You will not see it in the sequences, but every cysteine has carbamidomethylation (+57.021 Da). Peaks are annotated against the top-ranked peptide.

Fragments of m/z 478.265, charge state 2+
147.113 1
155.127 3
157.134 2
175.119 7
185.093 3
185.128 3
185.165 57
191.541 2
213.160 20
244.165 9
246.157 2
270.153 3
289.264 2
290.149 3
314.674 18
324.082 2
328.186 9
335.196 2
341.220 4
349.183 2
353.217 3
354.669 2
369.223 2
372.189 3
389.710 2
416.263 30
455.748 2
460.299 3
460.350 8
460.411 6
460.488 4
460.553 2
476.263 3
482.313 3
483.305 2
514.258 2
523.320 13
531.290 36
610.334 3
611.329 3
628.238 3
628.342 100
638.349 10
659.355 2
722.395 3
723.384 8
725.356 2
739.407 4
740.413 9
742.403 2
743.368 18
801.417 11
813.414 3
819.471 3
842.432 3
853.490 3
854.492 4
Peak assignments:
* 175.119 = y1+ +R
* 246.157 = y2+ +A
* 416.263 = y4+ +GL
* 531.290 = y5+ +N[+0.9840]
* 628.342 = y6+ +P
* 314.674 = y6++
* 743.368 = y7+ +D
* 372.189 = y7++
* 842.432 = y8+ +V
* 213.160 = b2+ +IV
* 328.186 = b3+ +D
* 514.258 = y5-NH3+
* 725.356 = y7-H2O+
* 185.165 = a2+
* 157.134 = internal LA-CO
* 185.128 = internal LA
Plausible peptides:
- IVDPN[+0.9840]GLAR (99%)
Molecular formula: C41H70N12O14
Theoretical neutral mass: 954.5134 Da
Bond coverage: 7 of 8
Source protein: Transcription factor ETV6 (ETV6, P41212)
Residues: 370-378
Observed mass: 954.515 Da

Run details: In terms of species, the sample is from Homo sapiens. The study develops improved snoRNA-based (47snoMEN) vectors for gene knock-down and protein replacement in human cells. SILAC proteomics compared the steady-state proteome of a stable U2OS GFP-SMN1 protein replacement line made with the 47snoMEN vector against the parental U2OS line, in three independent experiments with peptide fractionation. The sample: strain: U2OS; material: whole cell lysate; method: SILAC (light vs heavy arginine), Q Exactive Top10 DDA. Digestion: trypsin. Frag. method: HCD.